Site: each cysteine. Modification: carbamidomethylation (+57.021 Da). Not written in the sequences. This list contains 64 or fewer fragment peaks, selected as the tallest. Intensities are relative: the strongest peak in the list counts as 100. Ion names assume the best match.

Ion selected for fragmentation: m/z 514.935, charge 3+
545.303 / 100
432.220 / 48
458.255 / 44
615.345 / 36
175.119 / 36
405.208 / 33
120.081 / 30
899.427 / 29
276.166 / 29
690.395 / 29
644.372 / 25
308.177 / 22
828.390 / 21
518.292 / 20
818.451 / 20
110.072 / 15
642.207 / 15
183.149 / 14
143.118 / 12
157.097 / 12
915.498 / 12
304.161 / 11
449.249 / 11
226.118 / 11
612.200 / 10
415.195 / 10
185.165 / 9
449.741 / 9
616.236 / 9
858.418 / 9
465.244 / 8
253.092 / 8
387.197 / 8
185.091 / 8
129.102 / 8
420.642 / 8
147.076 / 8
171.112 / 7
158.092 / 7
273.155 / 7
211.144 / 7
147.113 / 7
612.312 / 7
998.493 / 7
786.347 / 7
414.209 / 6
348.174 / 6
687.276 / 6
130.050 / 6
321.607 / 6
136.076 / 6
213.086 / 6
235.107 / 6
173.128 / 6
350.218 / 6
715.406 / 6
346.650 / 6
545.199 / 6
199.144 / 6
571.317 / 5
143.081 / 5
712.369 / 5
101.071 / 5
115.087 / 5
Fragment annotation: y1 175.119, y2 304.161, y3 432.220, y4 545.303, y4^2 273.155, y5 644.372, y6 715.406, b3 350.218, b4 465.244, b5 612.312, b7 828.390, b8 899.427, b9 998.493, y1-NH3 158.092, y3-H2O 414.209, y3-NH3 415.195, a2 185.165, int. AV-CO 143.118, int. AV 171.112, int. HD 253.092, imm. Q 101.071, imm. H 110.072, imm. F 120.081
What it could be: {"LVHDFTDAVIQER": "very high"}
Modifications: none; Elemental formula: C68H107N19O22; Calculated monoisotopic mass: 1541.7838 Da; Bonds covered: 9 of 12; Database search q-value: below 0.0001; Protein: Cytochrome P450, family 4, subfamily f, polypeptide 40 (Cyp4f40, G3UW81); Protein's organism: Mus musculus; Measured neutral mass: 1541.783 Da; Residues whose order the peaks leave open: L1-H3, T6-D7

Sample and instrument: The biological material was derived from Mus musculus. Sample conditions: genotype: wild type; material: intestine; extract: integral membrane fraction (carbonate-extracted); time: adult. For digestion, trypsin was used.